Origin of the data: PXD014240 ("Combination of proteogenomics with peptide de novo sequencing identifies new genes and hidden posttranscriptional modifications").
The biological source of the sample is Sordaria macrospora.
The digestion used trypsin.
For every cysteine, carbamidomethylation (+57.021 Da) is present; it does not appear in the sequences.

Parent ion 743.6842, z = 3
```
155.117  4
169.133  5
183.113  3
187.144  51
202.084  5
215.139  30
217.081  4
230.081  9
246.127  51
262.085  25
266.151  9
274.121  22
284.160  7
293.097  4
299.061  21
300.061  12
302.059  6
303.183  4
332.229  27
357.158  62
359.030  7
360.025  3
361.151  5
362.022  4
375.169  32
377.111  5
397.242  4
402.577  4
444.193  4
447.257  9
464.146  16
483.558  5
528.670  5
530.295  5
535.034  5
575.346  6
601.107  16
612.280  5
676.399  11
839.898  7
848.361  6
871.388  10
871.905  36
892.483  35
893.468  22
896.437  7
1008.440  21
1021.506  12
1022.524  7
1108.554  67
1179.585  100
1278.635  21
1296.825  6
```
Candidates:
#1 LTCLSNM(+15.99)DVASESETKDGKK (confident, 99%)
Theoretical neutral mass: 2228.0301 Da
Precursor mass error: +0.3 ppm
Bond coverage: 12 of 19
Source protein: Aminopeptidase (SMACR_00380, A0A8S8ZP02)
Residues whose order the peaks leave open: L1-T2, S5-D8, S13-E14, G18-K20
Ions assigned: a2 = 187.144, internal-SN = 202.084, b2 = 215.139, internal-SE = 217.081, internal-CL-CO = 246.127, internal-TC = 262.085, internal-CL = 274.121, y3 = 332.229, b3-H2O = 357.158, internal-CLS = 361.151, b3 = 375.169, internal-NM(+15.99)D = 377.111, y4 = 447.257, internal-SNM(+15.99)D = 464.146, y5 = 575.346, y6 = 676.399, y16++ = 871.388, y8 = 892.483, y9 = 1021.506, y10 = 1108.554, y11 = 1179.585, y12 = 1278.635